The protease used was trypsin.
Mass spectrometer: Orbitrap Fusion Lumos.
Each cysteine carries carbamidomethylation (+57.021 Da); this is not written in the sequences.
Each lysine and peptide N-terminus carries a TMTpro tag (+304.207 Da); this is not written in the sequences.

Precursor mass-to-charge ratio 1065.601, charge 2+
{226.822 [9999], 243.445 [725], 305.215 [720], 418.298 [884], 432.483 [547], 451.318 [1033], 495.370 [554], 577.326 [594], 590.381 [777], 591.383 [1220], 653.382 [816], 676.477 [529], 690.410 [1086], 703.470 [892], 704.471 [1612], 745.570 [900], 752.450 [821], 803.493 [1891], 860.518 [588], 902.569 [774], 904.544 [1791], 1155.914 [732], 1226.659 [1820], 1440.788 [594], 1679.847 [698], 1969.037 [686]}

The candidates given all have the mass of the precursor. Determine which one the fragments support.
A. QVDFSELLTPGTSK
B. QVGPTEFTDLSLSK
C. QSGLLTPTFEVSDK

Select C (QSGLLTPTFEVSDK).

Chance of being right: 0.99
Ions assigned:
mz,ion
305.215,cleaved tag
451.318,y1
577.326,b3
653.382,y3
690.410,b4
752.450,y4
803.493,b5
904.544,b6
1226.659,y8
1440.788,y10